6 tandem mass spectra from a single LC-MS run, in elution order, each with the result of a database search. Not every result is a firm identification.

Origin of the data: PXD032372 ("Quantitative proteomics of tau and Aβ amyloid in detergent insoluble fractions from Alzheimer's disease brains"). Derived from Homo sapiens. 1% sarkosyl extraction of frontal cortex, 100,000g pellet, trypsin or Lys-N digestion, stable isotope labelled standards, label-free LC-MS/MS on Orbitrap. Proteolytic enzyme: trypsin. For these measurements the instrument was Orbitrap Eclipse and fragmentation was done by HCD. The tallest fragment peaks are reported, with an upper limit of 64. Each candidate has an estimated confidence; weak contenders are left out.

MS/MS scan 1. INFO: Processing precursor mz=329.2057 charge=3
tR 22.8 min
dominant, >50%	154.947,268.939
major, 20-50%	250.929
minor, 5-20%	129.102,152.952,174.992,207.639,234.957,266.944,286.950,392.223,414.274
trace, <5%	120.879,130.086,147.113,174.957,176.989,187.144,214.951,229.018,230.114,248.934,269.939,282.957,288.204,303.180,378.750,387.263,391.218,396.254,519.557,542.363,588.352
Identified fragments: 147.113 y1 +K, 414.274 b4, 207.639 b4^2+, 129.102 y1-H2O, 130.086 y1-NH3, 396.254 b4-H2O, 187.144 a2
Ranking:
1) LTKAASLPGK (prob. 60%)

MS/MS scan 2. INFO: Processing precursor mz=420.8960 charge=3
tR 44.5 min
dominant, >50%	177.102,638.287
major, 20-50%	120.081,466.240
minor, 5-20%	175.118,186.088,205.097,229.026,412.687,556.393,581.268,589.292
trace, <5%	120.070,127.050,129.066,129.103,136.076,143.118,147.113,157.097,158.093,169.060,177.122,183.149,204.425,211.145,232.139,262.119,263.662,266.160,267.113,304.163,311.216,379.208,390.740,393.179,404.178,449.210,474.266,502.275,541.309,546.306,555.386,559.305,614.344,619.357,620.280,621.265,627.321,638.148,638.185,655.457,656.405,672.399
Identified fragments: 175.118 y1 +R, 304.163 y2 +E, 474.266 y4 +GL, 589.292 y5 +D, 559.305 b5, 672.399 b6 +L, 158.093 y1-NH3
Ranking:
1) KLESTLDGLER (prob. 90%)
Cleavages seen: 5 of 10

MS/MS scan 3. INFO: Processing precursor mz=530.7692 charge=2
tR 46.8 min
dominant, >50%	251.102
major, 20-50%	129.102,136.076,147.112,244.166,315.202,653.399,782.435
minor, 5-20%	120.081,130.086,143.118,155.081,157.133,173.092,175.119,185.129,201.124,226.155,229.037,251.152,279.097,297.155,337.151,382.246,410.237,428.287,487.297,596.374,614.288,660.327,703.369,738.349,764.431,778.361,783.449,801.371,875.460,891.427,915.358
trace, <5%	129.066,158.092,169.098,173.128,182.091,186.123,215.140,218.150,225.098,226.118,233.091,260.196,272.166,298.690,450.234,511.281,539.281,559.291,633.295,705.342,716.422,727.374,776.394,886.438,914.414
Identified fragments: 147.112 y1 +K, 244.166 y2 +P, 315.202 y3 +A, 428.287 y4 +I, 596.374 y6 +PA, 298.690 y6^2+, 653.399 y7 +G, 782.435 y8 +E, 279.097 b2 +DY, 914.414 b9, 129.102 y1-H2O, 130.086 y1-NH3, 226.155 y2-H2O, 764.431 y8-H2O, 251.102 a2, 155.081 GP internal, 157.133 AI-CO internal, 169.098 PA internal, 185.129 AI internal, 226.118 GPA internal, 136.076 imm. Y
Ranking:
1) DYEGPAIAPK (prob. 99%)
Cleavages seen: 7 of 9
Probable co-eluting peptide: ARQEELYSELQAR (3+), giving 175.119 y1, 487.297 y4, 614.288 b5, 703.369 y6, 727.374 b6

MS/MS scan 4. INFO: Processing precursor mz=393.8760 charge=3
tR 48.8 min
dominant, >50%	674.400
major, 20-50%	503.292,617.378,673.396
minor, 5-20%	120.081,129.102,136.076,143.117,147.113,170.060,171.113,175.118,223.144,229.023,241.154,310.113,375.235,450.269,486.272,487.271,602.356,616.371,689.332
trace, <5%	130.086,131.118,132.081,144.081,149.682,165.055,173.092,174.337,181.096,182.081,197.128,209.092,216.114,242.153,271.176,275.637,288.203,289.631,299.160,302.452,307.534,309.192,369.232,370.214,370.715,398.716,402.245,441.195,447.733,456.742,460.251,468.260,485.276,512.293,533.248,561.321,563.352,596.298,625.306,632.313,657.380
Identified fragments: 175.118 y1 +R, 288.203 y2 +L, 402.245 y3 +N, 602.356 y5 +TV, 370.214 y6^2+ +H, 441.195 b4, 289.631 b5^2+ +H, 271.176 y2-NH3, 197.128 a2
Ranking:
1) [-17.0265]-QITDHTVNLR (prob. 55%)
2) [-17.0265]-QITDHVTNLR (prob. 35%)
The peaks leave doubt about the order of one residue pair.

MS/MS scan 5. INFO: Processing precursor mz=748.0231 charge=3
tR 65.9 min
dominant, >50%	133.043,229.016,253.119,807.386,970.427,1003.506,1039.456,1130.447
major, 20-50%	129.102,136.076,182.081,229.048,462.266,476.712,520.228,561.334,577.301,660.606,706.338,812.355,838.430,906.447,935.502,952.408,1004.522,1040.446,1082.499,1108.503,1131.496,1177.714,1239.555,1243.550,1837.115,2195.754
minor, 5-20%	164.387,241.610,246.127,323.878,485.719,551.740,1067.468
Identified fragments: 577.301 y5, 706.338 y6 +E, 807.386 y7 +T, 906.447 y8 +V, 1003.506 y9 +P, 462.266 b4, 561.334 b5 +V, 1239.555 b11, 136.076 imm. Y
Ranking:
1) KGIYVMESDDTPVTESDLSR (prob. 90%)
Cleavages seen: 7 of 19

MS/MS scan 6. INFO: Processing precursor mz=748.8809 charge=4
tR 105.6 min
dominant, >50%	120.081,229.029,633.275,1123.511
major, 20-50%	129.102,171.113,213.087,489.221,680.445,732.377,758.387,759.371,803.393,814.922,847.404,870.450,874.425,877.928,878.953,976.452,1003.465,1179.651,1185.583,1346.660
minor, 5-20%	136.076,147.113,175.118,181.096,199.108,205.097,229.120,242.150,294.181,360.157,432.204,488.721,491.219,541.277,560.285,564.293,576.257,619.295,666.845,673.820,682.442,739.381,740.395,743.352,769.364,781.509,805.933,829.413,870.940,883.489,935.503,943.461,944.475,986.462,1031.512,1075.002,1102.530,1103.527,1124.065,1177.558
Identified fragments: 175.118 y1 +R, 432.204 y3 +PC[+57.0215], 489.221 y4 +G, 576.257 y5 +S, 633.275 y6 +G, 803.393 y8 +GL, 874.425 y9 +A, 1003.465 y10 +E, 1102.530 y11 +V, 758.387 y15^2+, 814.922 y16^2+ +L, 878.953 y17^2+ +Q, 935.503 y18^2+ +L, 619.295 b6, 732.377 b7 +L, 847.404 b8 +D, 976.452 b9 +E, 488.721 b9^2+, 1123.511 b10 +F, 739.381 b13^2+ +LQL, 1124.065 b21^2+, 805.933 y16-H2O^2+, 870.450 y17-NH3^2+, 1346.660 b12-H2O, 673.820 b12-H2O^2+, 171.113 AV internal, 229.120 LD internal, 242.150 QL internal, 120.081 imm. F, 1103.527 y11 13C
Ranking:
1) HPAGQQLDEFLQLAVDKVEAGLGSGPC[+57.0215]R (prob. 99%)
Cleavages seen: 18 of 27